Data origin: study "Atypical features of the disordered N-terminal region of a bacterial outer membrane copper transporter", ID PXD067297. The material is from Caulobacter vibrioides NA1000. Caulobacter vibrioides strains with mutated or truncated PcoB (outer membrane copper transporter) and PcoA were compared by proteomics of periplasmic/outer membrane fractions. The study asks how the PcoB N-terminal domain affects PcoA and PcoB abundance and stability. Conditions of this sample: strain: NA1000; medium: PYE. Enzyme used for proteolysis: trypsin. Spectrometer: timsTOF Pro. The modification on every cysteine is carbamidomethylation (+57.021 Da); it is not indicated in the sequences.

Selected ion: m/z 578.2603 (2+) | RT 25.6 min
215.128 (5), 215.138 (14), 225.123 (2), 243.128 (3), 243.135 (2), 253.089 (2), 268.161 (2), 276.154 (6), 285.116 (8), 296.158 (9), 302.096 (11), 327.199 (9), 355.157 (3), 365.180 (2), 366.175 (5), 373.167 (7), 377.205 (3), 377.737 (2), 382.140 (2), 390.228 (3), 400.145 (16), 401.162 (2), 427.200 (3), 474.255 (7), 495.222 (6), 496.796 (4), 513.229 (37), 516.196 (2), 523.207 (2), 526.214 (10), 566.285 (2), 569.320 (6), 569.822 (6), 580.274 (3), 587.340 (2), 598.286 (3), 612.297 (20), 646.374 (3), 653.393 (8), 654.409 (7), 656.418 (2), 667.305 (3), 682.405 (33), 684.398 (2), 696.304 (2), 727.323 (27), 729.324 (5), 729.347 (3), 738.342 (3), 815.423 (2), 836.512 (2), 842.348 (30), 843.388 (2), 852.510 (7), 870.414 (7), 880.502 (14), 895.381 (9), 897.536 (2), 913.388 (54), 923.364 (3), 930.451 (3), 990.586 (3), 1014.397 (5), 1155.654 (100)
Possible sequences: {"EIADDVIDHE": 0.99}
Mods: none
Formula: C48H74N12O21
Monoisotopic mass: 1154.5091 Da
Precursor mass error: -2.7 ppm
Cleavages seen: 7 of 9
Source protein: DNA-directed RNA polymerase subunit omega (rpoZ, B8H618)
Neutral mass: 1154.506 Da
Specificity: one end was not made by the enzyme
Order not shown by the fragments: E1-I2, H9-E10
Peaks accounted for:
215.128 5 unassigned
215.138 14 a2
225.123 2 b2-H2O
243.128 3 unassigned
243.135 2 b2
253.089 2 unassigned
268.161 2 unassigned
276.154 6 unassigned
285.116 8 y2
296.158 9 b3-H2O
302.096 11 int. ADD
327.199 9 unassigned
355.157 3 y6-H2O++
365.180 2 unassigned
366.175 5 int. IDH
373.167 7 unassigned
377.205 3 unassigned
377.737 2 unassigned
382.140 2 unassigned
390.228 3 unassigned
400.145 16 y3
401.162 2 unassigned
427.200 3 unassigned
474.255 7 unassigned
495.222 6 y4-H2O
496.796 4 unassigned
513.229 37 y4
516.196 2 unassigned
523.207 2 unassigned
526.214 10 b5-H2O
566.285 2 unassigned
569.320 6 unassigned
569.822 6 unassigned
580.274 3 unassigned
587.340 2 unassigned
598.286 3 unassigned
612.297 20 y5
646.374 3 unassigned
653.393 8 unassigned
654.409 7 unassigned
656.418 2 unassigned
667.305 3 unassigned
682.405 33 unassigned
684.398 2 unassigned
696.304 2 unassigned
727.323 27 y6
729.324 5 unassigned
729.347 3 unassigned
738.342 3 unassigned
815.423 2 unassigned
836.512 2 unassigned
842.348 30 y7
843.388 2 unassigned
852.510 7 unassigned
870.414 7 unassigned
880.502 14 unassigned
895.381 9 y8-H2O
897.536 2 unassigned
913.388 54 y8
923.364 3 unassigned
930.451 3 unassigned
990.586 3 unassigned
1014.397 5 unassigned
1155.654 100 unassigned